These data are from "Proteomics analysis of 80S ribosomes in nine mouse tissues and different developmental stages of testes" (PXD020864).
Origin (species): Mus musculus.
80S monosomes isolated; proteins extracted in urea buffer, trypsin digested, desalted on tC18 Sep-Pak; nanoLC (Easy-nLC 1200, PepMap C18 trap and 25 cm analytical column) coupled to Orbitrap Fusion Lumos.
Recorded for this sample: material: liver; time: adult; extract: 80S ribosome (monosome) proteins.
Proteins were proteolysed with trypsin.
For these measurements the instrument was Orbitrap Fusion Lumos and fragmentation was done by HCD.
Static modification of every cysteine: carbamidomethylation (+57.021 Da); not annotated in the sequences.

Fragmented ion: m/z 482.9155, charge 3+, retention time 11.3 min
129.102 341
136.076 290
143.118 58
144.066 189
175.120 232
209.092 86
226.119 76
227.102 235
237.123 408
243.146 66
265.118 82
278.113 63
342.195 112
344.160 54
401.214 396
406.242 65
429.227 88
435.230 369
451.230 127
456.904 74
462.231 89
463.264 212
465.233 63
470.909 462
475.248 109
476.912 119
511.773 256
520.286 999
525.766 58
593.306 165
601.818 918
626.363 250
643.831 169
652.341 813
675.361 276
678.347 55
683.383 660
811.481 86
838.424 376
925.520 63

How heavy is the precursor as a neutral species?
Applying (m/z − 1.00728) × 3 yields 1445.725 Da.

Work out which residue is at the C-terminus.
Arginine, R.

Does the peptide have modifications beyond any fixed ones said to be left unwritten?
Yes. The peptide carries the following: acetylation on the N-terminus.

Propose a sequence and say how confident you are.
{"[+42.0106]-TTYNNKGPKPER": "confident, 99%"}

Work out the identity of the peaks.
y1 175.120, y3 401.214, y5 626.363, y6 683.383, y6^2 342.195, y7 811.481, y7^2 406.242, y8 925.520, y8^2 463.264, y9^2 520.286, y10^2 601.818, y11^2 652.341, y11^3 435.230, b1 144.066, y9-NH3^2 511.773, y10-NH3^2 593.306, y11-NH3^2 643.831, b2-H2O 227.102, precursor-H2O^3 476.912, int. TY-CO 237.123, int. NK 243.146, int. TY 265.118, int. YN 278.113, imm. Y 136.076